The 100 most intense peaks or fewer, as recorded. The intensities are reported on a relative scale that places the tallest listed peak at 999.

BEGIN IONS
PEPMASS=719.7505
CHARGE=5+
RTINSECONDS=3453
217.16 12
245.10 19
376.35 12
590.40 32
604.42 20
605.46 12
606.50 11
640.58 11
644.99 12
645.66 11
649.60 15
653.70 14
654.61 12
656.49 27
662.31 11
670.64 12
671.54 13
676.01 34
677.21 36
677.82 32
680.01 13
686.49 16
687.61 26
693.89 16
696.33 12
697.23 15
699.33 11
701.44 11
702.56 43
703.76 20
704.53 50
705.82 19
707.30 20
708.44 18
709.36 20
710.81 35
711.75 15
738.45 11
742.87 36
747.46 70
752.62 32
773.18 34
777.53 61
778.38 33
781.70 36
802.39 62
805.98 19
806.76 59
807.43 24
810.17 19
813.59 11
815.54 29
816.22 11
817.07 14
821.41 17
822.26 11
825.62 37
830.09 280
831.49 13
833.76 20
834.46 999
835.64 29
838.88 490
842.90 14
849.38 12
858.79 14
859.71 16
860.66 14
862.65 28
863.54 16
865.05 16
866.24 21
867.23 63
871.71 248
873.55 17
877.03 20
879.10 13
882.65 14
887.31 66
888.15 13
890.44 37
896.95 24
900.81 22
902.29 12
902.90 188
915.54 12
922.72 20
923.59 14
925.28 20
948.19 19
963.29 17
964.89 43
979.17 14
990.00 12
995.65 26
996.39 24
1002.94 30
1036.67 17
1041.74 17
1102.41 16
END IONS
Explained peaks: y5 590.40, y6 704.53, y7 890.44
Proposed peptide: LMQTHPDQAEQIYEHQRDINEQWNTLTQK 0.99
Mods: none
Share of listed intensity explained: 3%
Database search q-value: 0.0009
Protein match: Spectrin alpha chain (CGI_10025721, K1R401)
Measured neutral mass: 3593.716 Da
Stretches of unproven order: L1-Q22, T25-K29

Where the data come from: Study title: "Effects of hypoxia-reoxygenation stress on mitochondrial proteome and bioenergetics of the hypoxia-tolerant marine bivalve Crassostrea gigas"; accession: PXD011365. Biological source: Magallana gigas. Sample conditions: material: gill mitochondria. The protein sample was treated with trypsin for digestion. The technique used to fragment the peptides was CID. Expect fragment mass errors of up to 0.5 m/z.